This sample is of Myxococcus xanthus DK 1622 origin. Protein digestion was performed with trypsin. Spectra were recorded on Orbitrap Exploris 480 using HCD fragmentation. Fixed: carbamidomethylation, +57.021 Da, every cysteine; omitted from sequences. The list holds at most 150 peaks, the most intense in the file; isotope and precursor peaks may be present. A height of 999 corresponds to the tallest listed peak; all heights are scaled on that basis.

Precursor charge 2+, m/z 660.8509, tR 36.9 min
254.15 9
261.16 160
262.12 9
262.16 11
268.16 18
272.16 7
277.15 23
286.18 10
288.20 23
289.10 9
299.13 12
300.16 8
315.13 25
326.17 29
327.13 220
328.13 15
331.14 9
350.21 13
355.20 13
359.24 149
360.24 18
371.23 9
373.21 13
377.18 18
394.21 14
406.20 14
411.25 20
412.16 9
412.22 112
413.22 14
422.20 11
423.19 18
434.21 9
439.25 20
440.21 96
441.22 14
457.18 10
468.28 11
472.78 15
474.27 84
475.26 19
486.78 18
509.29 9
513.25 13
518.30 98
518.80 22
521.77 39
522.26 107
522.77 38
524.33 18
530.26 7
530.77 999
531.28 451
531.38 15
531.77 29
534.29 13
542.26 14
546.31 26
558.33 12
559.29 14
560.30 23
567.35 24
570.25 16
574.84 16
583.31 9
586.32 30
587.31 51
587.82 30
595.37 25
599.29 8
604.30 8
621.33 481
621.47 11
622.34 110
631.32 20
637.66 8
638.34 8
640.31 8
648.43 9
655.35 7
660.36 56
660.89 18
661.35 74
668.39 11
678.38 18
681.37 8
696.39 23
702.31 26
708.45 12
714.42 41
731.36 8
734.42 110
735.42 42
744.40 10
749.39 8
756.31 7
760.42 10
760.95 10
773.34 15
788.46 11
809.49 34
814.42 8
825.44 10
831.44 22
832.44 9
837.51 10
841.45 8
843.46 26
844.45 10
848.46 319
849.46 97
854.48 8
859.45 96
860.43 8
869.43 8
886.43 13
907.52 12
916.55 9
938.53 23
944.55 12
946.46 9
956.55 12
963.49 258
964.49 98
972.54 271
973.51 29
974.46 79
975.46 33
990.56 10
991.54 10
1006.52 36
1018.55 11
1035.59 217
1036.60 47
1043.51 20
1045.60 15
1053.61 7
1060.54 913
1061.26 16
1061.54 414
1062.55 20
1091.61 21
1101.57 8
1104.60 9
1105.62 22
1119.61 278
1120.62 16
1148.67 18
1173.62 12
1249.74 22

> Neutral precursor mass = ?
First m/z − 1.00728, then × 2: 1319.687 Da.

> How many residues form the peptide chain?
It has 11 residues.

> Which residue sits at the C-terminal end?
Arginine (R)

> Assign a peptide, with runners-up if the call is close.
FLPDNIFDAIR
Posterior probability: 99%
Close rivals: n/a

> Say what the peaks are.
261.16 b2, 262.16 b2 13C, 288.20 y2, 300.16 int DAI, 326.17 int LPD, 327.13 int PDN, 328.13 int PDN 13C, 359.24 y3, 360.24 y3 13C, 440.21 int LPDN, 441.22 int LPDN 13C, 474.27 y4, 521.77 y9-H2O++, 522.26 y9-NH3++, 522.77 y9-NH3++ 13C, 530.77 y9++, 531.28 y9++ 13C, 531.77 y9++ 13C2, 570.25 b5-NH3, 587.31 y10++, 587.82 y10++ 13C, 604.30 y5-NH3, 621.33 y5, 622.34 y5 13C, 702.31 int PDNIFD, 734.42 y6, 735.42 y6 13C, 831.44 y7-NH3, 832.44 y7-NH3 13C, 848.46 y7, 849.46 y7 13C, 946.46 y8-NH3, 963.49 y8, 964.49 y8 13C, 1043.51 y9-NH3, 1060.54 y9, 1061.54 y9 13C, 1062.55 y9 13C2, 1173.62 y10
Probably mixed in: AENFSLATLPETLALVHR, 3+, precursor 661.36. Ions: 315.13 b3, 411.25 y3, 524.33 y4, 595.37 y5, 708.45 y6, 938.53 y8, 1035.59 y9, 1148.67 y10